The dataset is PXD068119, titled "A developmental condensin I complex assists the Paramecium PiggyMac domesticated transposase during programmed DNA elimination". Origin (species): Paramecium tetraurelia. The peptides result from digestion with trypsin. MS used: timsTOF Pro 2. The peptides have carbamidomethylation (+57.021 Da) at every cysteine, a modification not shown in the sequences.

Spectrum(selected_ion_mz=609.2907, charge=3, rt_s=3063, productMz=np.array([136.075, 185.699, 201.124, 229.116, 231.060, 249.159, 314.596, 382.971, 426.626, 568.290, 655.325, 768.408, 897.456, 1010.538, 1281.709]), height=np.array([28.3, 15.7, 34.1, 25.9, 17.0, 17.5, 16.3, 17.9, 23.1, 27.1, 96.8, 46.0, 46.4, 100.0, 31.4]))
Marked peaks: 568.29 y6, 655.33 y7, 768.41 y8, 897.46 y9, 1010.54 y10, 229.12 b2, 201.12 a2, 231.06 int. DD
Candidates: {"IDDDDEILEISGHAGAR": "90%"}
Calculated monoisotopic mass: 1824.8490 Da
Precursor error: +0.7 ppm
Observed mass: 1824.850 Da